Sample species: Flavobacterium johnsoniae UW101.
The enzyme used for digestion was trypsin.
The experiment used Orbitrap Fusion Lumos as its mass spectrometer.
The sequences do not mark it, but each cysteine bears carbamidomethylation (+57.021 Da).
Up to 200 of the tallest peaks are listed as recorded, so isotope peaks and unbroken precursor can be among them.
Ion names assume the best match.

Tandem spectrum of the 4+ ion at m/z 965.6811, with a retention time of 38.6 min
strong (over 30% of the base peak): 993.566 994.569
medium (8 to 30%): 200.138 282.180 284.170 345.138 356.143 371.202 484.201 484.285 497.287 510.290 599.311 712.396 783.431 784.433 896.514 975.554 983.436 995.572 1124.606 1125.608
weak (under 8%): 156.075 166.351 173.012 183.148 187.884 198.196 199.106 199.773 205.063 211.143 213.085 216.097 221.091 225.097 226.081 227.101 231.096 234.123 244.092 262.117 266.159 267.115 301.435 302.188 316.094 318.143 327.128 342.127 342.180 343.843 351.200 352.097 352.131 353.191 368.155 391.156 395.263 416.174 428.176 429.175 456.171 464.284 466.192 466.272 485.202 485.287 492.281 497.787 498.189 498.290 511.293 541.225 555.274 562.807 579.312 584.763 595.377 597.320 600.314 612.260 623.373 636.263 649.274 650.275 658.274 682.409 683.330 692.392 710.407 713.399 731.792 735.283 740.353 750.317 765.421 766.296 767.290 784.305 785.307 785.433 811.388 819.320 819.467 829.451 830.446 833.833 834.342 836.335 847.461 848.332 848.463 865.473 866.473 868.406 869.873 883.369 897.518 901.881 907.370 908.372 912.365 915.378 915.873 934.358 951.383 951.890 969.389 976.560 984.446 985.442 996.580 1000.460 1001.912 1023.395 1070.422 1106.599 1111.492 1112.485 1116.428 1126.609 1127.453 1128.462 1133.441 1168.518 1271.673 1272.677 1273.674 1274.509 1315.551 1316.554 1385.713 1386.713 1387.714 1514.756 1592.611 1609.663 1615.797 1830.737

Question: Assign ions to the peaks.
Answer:
y2 +HK 284.170
y3 +S 371.202
y4 +L 484.285
y5 +D 599.311
y6 +L 712.396
y7 +A 783.431
y8 +L 896.514
y9 +P 993.566
y9++ 497.287
y10 +M 1124.606
y10++ 562.807
y11 +F 1271.673
y12 +N 1385.713
y13 +E 1514.756
y14 +T 1615.797
b2 +AK 200.138
b5 +PEE 555.274
b6 +Q 683.330
b7 +G 740.353
b8 +A 811.388
b9 +G 868.406
b10 +D 983.436
b11 +Q 1111.492
b12 +G 1168.518
b12++ 584.763
b13 +M[Oxidation] 1315.551
b13++ 658.274
b14++ +M[Oxidation] 731.792
b15 +F 1609.663
b16++ +G 833.833
b17++ +Y 915.378
y2-H2O 266.159
y3-H2O 353.191
y4-H2O 466.272
y7-H2O 765.421
y9-H2O 975.554
y10-H2O 1106.599
b13-H2O++ 649.274
b15-NH3 1592.611
internal-PL-CO 183.148
internal-PE-CO 199.106
internal-GM[Oxidation] 205.063
internal-PL 211.143
internal-ET-H2O 213.085
internal-TN 216.097
internal-GY 221.091
internal-SH 225.097
internal-PE 227.101
internal-ET 231.096
internal-NF-CO 234.123
internal-DQ 244.092
internal-NF 262.117
internal-PLA 282.180
internal-TNE-H2O 327.128
internal-MPL 342.180
internal-TNE 345.138
internal-GM[Oxidation]M[Oxidation] 352.097
internal-M[Oxidation]FG 352.131
internal-PEE 356.143
internal-FGY 368.155
internal-ENF 391.156
internal-PLAL 395.263
internal-ATNE 416.174
internal-PEEQ 484.201
internal-PLALD 510.290
internal-PEEQG 541.225
internal-PEEQGA 612.260
internal-PLALDL 623.373
internal-PEEQ 13C 485.202
y4 13C 485.287
y9++ 13C 497.787
y9++ 13C2 498.290
internal-PLALD 13C 511.293
y5 13C 600.314
y6 13C 713.399
y7 13C 784.433
y7 13C2 785.433
b16++ 13C 834.342
y8 13C 897.518
b17++ 13C 915.873
y9-H2O 13C 976.560
b10 13C 984.446
b10 13C2 985.442
y9 13C 994.569
y9 13C2 995.572
y9 13C3 996.580
b11 13C 1112.485
y10 13C 1125.608
y10 13C2 1126.609
y11 13C 1272.677
y11 13C2 1273.674
b13 13C 1316.554
y12 13C 1386.713
y12 13C2 1387.714

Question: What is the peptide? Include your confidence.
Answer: AKPEEQGAGDQGM[Oxidation]M[Oxidation]FGYATNETENFMPLALDLSHK (secure)